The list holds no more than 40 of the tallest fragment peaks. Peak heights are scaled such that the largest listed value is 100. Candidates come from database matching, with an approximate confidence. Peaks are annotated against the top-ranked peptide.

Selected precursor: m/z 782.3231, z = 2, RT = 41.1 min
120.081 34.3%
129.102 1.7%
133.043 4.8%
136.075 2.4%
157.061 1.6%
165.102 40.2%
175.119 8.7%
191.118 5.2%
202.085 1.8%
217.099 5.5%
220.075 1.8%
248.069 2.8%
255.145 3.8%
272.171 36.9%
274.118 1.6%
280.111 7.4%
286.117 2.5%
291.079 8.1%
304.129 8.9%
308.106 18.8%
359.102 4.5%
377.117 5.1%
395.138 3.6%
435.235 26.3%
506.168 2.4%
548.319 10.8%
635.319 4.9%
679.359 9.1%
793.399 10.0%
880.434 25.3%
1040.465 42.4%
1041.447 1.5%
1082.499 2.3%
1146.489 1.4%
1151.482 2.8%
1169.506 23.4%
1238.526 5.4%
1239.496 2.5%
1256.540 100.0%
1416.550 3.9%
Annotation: y1 +R at 175.119, y2 +P at 272.171, y3 +Y at 435.235, y4 +L at 548.319, y5 +M at 679.359, y6 +N at 793.399, y7 +S at 880.434, y8 +C[Carbamidomethyl] at 1040.465, y9 +E at 1169.506, y10 +S at 1256.540, b2 +FC[Carbamidomethyl] at 308.106, b3 +S at 395.138, y2-NH3 at 255.145, y10-H2O at 1238.526, b4-H2O at 506.168, a2 at 280.111, internal-C[Carbamidomethyl]S-CO at 220.075, internal-C[Carbamidomethyl]S at 248.069, imm(F) at 120.081, imm(C(cam)) at 133.043, imm(Y) at 136.075
Top hit: FC[Carbamidomethyl]SEC[Carbamidomethyl]SNMLYPR, 0.99
Precursor mass error: +0.0 ppm | Intensity explained: 78% | Species: Sordaria macrospora | Measured neutral mass: 1562.632 Da

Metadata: Sample source (organism): Sordaria macrospora. Sample details: strain: R19027 (wild type); genotype: wild type; genome: PRJNA391581; material: mycelium; time: 7 days; medium: BMM liquid medium; method: trypsin digestion, pH 8. Cleavage enzyme: trypsin.